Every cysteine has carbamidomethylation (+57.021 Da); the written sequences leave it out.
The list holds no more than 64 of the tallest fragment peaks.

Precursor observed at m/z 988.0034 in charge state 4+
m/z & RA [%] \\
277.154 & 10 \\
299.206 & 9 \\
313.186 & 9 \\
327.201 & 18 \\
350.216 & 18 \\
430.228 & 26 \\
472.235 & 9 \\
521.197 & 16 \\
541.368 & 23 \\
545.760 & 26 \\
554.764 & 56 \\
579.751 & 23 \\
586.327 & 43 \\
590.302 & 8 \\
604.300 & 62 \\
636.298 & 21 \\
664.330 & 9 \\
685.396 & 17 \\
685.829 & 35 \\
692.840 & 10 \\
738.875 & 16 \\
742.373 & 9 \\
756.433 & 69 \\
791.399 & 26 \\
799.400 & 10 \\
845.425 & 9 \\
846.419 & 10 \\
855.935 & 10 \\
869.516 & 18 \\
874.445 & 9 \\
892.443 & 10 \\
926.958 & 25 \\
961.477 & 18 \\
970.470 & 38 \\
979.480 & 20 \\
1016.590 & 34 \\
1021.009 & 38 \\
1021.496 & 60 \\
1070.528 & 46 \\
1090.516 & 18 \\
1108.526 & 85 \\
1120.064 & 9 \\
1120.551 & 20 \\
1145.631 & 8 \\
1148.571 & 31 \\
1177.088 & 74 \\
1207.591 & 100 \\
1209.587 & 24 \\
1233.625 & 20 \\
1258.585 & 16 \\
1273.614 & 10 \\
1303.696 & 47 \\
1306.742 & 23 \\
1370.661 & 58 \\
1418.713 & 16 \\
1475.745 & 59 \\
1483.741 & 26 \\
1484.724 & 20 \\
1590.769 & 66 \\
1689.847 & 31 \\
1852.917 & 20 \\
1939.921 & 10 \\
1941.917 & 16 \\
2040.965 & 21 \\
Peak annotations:
430.23: y4
586.33: y5
685.40: y6
756.43: y7
869.52: y8
1016.59: y9
1145.63: y10
1303.70: y12
1418.71: y13
1475.75: y14
1590.77: y15
1689.85: y16
845.43: y16²⁺
1852.92: y17
926.96: y17²⁺
1939.92: y18
970.47: y18²⁺
2040.97: y19
1070.53: y20²⁺
1120.06: y21²⁺
1148.57: y22²⁺
1177.09: y23²⁺
1233.63: y24²⁺
350.22: b3
791.40: b8
892.44: b9
979.48: b10
1108.53: b11
554.76: b11²⁺
1207.59: b12
604.30: b12²⁺
1370.66: b13
685.83: b13²⁺
1483.74: b14
742.37: b14²⁺
855.94: b17²⁺
874.45: b9-H2O
961.48: b10-H2O
1090.52: b11-H2O
545.76: b11-H2O²⁺
277.15: internal-YL
313.19: internal-GGVV
327.20: internal-LGGV
Rank 1: LVHPDTGATSEVYLLGGVVTSYVDGDGTEFIAVRPDAK
ID confidence: 0.99
Other candidates: none found
Formula: C176H274N44O59 | Precursor error: +1.3 ppm | Intensity explained: 78% | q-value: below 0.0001 | Protein: Glucose-6-phosphate 1-epimerase (PTTT1_LOCUS5331, A0A8J9X038) | Order not shown by the fragments: L1-H3, P4-A8, G27-T28, P35-K38

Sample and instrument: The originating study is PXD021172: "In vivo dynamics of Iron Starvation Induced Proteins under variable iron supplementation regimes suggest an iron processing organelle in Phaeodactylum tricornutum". The sample under study is from Phaeodactylum tricornutum. Recorded for this sample: material: cells. The protease here was trypsin. The spectra were recorded on Q Exactive Plus.